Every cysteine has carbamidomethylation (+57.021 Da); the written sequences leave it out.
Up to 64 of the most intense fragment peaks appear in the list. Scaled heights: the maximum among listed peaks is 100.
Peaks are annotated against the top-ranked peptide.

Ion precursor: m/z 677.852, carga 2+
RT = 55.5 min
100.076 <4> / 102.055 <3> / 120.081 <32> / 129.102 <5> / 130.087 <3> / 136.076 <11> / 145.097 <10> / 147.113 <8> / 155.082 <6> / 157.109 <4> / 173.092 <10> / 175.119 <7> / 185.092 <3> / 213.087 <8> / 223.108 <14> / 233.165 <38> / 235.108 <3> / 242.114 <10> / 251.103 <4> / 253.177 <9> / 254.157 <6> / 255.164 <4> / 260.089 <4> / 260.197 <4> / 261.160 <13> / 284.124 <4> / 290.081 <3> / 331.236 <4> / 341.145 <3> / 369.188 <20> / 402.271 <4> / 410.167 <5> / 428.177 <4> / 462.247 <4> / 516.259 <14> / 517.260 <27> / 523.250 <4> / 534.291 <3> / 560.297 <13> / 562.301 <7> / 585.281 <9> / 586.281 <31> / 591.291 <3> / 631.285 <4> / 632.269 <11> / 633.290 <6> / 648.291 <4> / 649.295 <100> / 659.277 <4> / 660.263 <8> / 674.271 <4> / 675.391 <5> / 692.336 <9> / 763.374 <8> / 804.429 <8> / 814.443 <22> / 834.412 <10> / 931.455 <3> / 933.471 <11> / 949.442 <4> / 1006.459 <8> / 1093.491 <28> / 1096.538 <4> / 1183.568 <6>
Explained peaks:
m/z 175.119: y1
m/z 814.443: y7
m/z 213.087: b2
m/z 284.124: b3
m/z 341.145: b4
m/z 428.177: b5
m/z 157.109: y1-H2O
m/z 410.167: b5-H2O
m/z 523.250: b6-H2O
m/z 185.092: a2
m/z 102.055: E immonium
Peptide: PDAGSIPEIVSNR
Confidence: 80%
Other possibilities: none close
Observed mass: 1353.689 Da

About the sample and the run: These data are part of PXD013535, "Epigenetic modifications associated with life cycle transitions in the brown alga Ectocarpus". Biological source: Ectocarpus siliculosus. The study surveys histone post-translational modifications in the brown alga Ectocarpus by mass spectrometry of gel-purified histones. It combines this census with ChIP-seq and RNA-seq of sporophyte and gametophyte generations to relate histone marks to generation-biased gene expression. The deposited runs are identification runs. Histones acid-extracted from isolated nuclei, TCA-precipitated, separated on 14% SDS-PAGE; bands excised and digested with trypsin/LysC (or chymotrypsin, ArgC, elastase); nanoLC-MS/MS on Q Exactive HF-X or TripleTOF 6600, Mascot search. Sample conditions: strain: Ec32; material: histones from isolated nuclei; extract: acid-extracted histones, SDS-PAGE gel band, protease digest. Protein cleavage by trypsin. Setup: Q Exactive HF-X, HCD.